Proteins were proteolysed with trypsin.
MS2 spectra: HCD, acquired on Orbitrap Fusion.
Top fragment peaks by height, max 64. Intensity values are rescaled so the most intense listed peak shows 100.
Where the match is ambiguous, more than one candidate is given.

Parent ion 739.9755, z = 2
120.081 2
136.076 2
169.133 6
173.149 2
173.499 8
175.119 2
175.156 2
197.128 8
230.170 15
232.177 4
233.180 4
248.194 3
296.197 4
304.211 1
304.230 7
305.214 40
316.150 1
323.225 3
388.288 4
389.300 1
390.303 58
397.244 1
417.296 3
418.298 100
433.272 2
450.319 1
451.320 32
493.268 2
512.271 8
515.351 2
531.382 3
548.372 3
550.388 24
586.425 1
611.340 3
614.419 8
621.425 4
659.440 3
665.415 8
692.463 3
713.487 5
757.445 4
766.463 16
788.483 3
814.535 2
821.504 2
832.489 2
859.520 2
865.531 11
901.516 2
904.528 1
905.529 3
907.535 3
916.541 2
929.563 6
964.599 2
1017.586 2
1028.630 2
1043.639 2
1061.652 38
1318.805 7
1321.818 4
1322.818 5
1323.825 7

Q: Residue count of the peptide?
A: Peptide length = 8 residues.

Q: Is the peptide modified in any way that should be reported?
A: Yes. To be listed: a TMTpro tag on the N-terminus and a TMTpro tag on K8.

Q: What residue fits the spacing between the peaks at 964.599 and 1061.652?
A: The match is proline (P): gap 97.053, residue mass 97.053.

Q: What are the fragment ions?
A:
451.320: y1 +K[TMTpro]
550.388: y2 +V
665.415: y3 +D
766.463: y4 +T
865.531: y5 +V
433.272: y5 2+
964.599: y6 +V
1061.652: y7 +P
418.298: b1 +[TMTpro]-I
515.351: b2 +P
614.419: b3 +V
713.487: b4 +V
814.535: b5 +T
929.563: b6 +D
1028.630: b7 +V
1043.639: y7-H2O
390.303: a1
586.425: a3
169.133: internal PV-CO
197.128: internal PV
296.197: internal PVV
316.150: internal VTD
397.244: internal PVVT
512.271: internal PVVTD
611.340: internal PVVTDV
305.214: tag ion

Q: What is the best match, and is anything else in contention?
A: [TMTpro]-IPVVTDVK[TMTpro]
Confidence: near certain